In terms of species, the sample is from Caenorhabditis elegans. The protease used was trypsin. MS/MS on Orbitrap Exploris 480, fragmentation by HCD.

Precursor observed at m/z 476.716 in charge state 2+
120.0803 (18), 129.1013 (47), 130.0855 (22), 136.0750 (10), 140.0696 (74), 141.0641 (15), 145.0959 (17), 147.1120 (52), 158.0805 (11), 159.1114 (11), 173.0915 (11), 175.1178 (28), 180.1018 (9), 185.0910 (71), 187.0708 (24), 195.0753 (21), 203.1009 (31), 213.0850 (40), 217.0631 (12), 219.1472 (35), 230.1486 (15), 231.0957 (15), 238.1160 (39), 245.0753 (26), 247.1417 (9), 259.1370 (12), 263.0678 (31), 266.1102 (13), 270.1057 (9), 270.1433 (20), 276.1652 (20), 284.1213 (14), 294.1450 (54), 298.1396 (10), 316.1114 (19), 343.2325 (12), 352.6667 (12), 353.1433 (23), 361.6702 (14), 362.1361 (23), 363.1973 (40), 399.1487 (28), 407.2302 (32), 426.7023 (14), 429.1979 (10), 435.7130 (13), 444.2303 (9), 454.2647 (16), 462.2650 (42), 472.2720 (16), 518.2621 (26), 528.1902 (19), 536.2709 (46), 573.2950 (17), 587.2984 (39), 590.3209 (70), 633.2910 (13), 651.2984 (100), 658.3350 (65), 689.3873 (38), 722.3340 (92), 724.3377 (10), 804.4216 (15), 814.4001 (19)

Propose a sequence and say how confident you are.
ETADELM(+15.99)K - high, 99%

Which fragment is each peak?
147.1120: y1, 294.1450: y2, 407.2302: y3, 536.2709: y4, 651.2984: y5, 722.3340: y6, 361.6702: y6^2+, 231.0957: b2, 129.1013: y1-H2O, 130.0855: y1-NH3, 230.1486: y2-CH4SO, 343.2325: y3-CH4SO, 472.2720: y4-CH4SO, 518.2621: y4-H2O, 587.2984: y5-CH4SO, 633.2910: y5-H2O, 658.3350: y6-CH4SO, 352.6667: y6-H2O^2+, 213.0850: b2-H2O, 284.1213: b3-H2O, 399.1487: b4-H2O, 528.1902: b5-H2O, 203.1009: a2, 316.1114: int. ADE, 429.1979: int. ADEL

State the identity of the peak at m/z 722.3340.
That peak, m/z 722.3340, is y6: the last 6 residues (ADELMK), charge 1+.

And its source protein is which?
N-alpha-acetyltransferase 16, NatA auxiliary subunit (hpo-29, Q8WTL6), residues 725 to 732.

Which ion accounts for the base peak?
The peak at m/z 651.2984 is assigned to y5, which represents the last 5 residues (DELMK), charge 1+.